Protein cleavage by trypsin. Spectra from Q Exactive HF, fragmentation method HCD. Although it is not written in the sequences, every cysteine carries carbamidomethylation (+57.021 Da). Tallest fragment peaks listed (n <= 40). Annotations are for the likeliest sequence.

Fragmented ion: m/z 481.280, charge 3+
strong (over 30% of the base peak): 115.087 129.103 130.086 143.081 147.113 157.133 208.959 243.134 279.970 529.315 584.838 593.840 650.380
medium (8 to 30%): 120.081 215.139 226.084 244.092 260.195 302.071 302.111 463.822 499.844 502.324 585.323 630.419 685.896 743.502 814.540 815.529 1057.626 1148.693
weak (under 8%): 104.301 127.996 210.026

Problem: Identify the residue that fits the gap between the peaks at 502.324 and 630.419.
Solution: Difference 128.095, in line with lysine (K) (residue mass 128.095).

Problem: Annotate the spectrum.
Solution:
- 115.087: a2
- 129.103: y1-H2O
- 130.086: y1-NH3
- 143.081: b2
- 147.113: y1
- 215.139: internal-LE-CO
- 226.084: internal-EN-H2O
- 243.134: internal-LE
- 244.092: internal-EN
- 260.195: y2
- 502.324: y4
- 529.315: y9(2+)
- 584.838: y10-H2O(2+)
- 585.323: y10-NH3(2+)
- 593.840: y10(2+)
- 630.419: y5
- 650.380: y11(2+)
- 685.896: y12(2+)
- 743.502: y6
- 814.540: y7
- 1057.626: y9

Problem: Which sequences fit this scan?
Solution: AALENEAIKEIIK
Conf.: 0.99
Could also be: none

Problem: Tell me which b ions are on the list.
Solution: b2.

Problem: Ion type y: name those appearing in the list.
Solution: y1, y2, y4, y5, y6, y7, y9, y10, y11 and y12.

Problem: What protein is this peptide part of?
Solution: Phosphoglucosamine mutase (glmM, A0A3Q8CT85, Liquorilactobacillus hordei), residues 385 to 397.